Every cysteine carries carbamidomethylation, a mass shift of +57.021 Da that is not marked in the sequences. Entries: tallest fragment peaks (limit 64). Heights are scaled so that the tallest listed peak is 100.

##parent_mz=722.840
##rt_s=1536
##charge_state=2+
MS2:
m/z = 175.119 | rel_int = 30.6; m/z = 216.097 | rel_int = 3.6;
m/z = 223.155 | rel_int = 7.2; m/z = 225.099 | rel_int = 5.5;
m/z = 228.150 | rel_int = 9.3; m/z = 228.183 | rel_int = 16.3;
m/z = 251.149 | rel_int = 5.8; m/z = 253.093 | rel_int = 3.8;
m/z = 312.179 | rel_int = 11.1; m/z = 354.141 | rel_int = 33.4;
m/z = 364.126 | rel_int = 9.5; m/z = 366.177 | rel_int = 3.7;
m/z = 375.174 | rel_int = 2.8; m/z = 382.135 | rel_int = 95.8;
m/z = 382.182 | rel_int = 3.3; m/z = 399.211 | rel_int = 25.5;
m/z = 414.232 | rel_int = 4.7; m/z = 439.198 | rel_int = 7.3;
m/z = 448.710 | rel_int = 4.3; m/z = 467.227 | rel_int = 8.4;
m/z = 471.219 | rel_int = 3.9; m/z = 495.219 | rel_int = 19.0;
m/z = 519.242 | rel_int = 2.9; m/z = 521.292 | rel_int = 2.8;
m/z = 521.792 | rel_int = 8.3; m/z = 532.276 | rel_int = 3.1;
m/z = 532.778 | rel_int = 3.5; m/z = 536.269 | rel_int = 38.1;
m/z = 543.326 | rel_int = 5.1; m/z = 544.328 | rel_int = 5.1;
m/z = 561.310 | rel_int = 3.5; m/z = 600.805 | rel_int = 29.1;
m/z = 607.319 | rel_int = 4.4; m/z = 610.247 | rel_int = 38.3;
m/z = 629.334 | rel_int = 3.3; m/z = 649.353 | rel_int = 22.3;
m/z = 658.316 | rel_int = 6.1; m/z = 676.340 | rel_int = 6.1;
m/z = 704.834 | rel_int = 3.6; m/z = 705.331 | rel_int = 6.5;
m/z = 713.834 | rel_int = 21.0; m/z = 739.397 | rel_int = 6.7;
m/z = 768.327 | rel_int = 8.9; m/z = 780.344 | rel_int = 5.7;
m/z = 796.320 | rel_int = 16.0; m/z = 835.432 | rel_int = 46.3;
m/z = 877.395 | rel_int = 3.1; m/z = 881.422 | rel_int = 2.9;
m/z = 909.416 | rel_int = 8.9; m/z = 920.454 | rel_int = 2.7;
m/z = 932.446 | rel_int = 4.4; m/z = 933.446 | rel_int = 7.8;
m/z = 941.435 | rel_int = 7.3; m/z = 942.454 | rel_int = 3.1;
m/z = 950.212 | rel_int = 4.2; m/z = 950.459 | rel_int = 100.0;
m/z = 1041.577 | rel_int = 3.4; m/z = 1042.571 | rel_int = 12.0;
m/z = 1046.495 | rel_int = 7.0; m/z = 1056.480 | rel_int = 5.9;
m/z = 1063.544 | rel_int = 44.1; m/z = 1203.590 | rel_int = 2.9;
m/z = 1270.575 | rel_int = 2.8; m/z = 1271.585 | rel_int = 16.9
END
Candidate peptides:
  [+42.0106]-SDHIDWLHSHR (99%)
PTMs: acetylation on the N-terminus
Bonds covered: 10 of 10
From protein: A-kinase anchoring protein 4 (AKAP4, F6Y5Z4)
Residues whose order the peaks leave open: none
Identified fragments:
* 175.119 = y1+
* 223.155 = internal-HI-CO
* 225.099 = internal-HS
* 251.149 = internal-HI
* 253.093 = internal-DH
* 312.179 = y2+
* 354.141 = a3+
* 364.126 = b3-H2O+
* 366.177 = internal-DHI
* 382.135 = b3+
* 382.182 = y3-NH3+
* 399.211 = y3+
* 467.227 = a4+
* 495.219 = b4+
* 519.242 = y4-NH3+
* 532.276 = y8++
* 532.778 = y8++ iso1
* 536.269 = y4+
* 600.805 = y9++
* 610.247 = b5+
* 649.353 = y5+
* 658.316 = y10++
* 713.834 = parent-H2O++
* 768.327 = a6+
* 796.320 = b6+
* 835.432 = y6+
* 909.416 = b7+
* 932.446 = y7-H2O+
* 950.459 = y7+
* 1063.544 = y8+

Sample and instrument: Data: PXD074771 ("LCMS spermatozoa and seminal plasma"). Organism(s): Equus caballus. Experimental condition: material: seminal plasma. Peptides were generated by digestion with trypsin. Peptides were fragmented with HCD and the spectra were recorded on Q Exactive HF.